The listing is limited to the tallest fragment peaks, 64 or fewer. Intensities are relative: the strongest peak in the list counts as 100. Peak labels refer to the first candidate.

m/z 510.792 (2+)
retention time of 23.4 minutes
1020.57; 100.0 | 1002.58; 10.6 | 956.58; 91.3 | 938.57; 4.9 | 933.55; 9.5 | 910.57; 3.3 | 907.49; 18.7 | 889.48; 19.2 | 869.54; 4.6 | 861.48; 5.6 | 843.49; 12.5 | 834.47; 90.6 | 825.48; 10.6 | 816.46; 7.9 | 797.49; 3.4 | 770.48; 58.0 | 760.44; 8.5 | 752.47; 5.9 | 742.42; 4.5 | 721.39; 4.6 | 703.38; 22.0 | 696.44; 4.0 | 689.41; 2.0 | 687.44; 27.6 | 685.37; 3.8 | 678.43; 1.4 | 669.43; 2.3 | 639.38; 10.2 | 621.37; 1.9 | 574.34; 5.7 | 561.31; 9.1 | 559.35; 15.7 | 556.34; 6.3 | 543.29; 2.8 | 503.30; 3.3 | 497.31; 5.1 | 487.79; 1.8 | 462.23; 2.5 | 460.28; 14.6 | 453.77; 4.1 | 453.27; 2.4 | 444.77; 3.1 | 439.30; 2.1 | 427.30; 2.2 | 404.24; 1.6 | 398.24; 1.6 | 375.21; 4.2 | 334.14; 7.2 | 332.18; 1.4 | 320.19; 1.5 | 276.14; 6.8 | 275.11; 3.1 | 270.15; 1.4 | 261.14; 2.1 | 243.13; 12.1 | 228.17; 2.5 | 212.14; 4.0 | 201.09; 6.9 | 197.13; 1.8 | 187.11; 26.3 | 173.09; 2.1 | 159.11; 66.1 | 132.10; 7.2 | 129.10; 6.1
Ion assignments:
ion	m/z
parent	1020.57
y7	834.47
a2	159.11
y7-64	770.48
y6	687.44
b2	187.11
b8	889.48
y5	559.35
y4	460.28
y2-18	243.13
b8-64	825.48
y8	933.55
b5	561.31
b7	760.44
y7-18	816.46
y1	132.10
b3	334.14
int. AE	201.09
int. M[Oxidation]K	276.14
a8	861.48
b5-64	497.31
y8-64	869.54
b7-18	742.42
int. VM[Oxidation]K	375.21
b7-64	696.44
int. M[Oxidation]KVK	503.30
b5-18	543.29
b4	462.23
int. KV	228.17
y6-18	669.43
int. KVKA	427.30
y2	261.14
int. AE-28	173.09
b6	689.41
b4-64	398.24
b3-64	270.15
y3	332.18
Rank 1: SVM[Oxidation]KVKAEL (0.99)
Modified residues: oxidation on M3
Share of listed intensity explained: 70%
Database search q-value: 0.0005
From protein: Adenylosuccinate lyase (ADSL, P30566)
Residues: 474-482
Taxon: Homo sapiens
Measured neutral mass: 1019.569 Da
Residues the ladder does not order: none

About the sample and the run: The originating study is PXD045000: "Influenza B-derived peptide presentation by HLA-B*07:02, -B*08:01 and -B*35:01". Source species: Homo sapiens. The sample: strain: C1R.B*07:02; material: B-lymphoblastoid cells; genotype: transfected with HLA-B*07:02; treatment: uninfected; extract: HLA class I peptides immunopurified with W6/32 antibody; fraction: pool 5. Undigested sample; no protease applied. Spectra were acquired on Q Exactive.